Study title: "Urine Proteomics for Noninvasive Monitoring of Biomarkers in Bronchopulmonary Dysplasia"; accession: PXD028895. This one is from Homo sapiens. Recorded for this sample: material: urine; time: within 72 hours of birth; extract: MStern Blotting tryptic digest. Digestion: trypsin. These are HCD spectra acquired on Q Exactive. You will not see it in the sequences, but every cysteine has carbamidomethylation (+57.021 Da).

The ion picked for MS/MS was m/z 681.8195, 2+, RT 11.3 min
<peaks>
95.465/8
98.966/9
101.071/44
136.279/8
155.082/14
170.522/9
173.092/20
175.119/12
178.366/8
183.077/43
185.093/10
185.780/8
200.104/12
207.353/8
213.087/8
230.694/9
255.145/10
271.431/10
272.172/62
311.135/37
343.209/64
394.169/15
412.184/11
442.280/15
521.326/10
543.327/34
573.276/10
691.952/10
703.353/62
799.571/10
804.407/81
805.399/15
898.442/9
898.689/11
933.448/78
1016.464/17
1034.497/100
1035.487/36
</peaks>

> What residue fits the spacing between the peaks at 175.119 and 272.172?
The difference is 97.053, which corresponds to proline (P), residue mass 97.053.

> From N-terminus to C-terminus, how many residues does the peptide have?
The peptide has 12 residues.

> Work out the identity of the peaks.
175.12  y1
272.17  y2
343.21  y3
442.28  y4
543.33  y5
703.35  y6
804.41  y7
933.45  y8
1034.50  y9
255.15  y2-NH3
573.28  y10-NH3^2+
183.08  b2-H2O
311.14  b3-H2O
412.18  b4-H2O
173.09  a2
200.10  int(AQ)
101.07  immonium Q

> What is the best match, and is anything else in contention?
EAQTETCTVAPR
Conf.: 99%
Other contenders: none close

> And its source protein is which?
Trefoil factor 1 (TFF1, P04155), residues 25 to 36.

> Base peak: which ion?
The ion y9 gives the peak at m/z 1034.497; it corresponds to the last 9 residues (TETCTVAPR), charge 1+.

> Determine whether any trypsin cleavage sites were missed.
Zero.

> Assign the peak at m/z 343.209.
m/z 343.209 is y3: the last 3 residues (APR), charge 1+.